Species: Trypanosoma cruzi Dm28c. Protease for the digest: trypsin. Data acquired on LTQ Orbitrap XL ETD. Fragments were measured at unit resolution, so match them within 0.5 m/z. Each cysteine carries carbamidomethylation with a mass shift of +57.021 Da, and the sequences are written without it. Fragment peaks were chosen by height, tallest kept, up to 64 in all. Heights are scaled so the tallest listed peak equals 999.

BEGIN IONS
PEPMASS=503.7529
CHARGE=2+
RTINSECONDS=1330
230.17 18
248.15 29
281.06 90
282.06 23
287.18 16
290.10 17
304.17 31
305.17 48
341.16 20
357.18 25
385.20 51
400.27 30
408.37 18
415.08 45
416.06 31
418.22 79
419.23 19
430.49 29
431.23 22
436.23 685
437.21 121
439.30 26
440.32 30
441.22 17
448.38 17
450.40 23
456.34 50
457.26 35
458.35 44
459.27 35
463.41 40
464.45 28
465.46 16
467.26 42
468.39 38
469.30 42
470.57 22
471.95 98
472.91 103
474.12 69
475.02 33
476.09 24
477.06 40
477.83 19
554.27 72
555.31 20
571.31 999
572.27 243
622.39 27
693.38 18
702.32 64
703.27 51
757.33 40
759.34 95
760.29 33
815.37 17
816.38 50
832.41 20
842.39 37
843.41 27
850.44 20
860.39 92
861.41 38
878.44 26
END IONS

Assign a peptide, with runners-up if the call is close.
RVEADMGTK
Assignment confidence: 0.99
Competing matches: none found

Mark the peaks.
248.15 [y2+], 305.17 [y3+], 436.23 [y4+], 385.20 [b3+], 456.34 [b4+], 571.31 [b5+], 702.32 [b6+], 759.34 [b7+], 860.39 [b8+], 418.22 [y4-H2O+], 439.30 [b4-NH3+], 554.27 [b5-NH3+], 842.39 [b8-H2O+], 357.18 [a3+], 437.21 [y4+ isotope], 555.31 [b5-NH3+ isotope], 572.27 [b5+ isotope], 760.29 [b7+ isotope], 861.41 [b8+ isotope]

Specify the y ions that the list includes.
y2, y3 and y4.

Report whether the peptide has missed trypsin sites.
missed=1; after R1.

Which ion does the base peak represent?
Ion b5+ is the peak at m/z 571.31: the first 5 residues (RVEAD), charge 1+.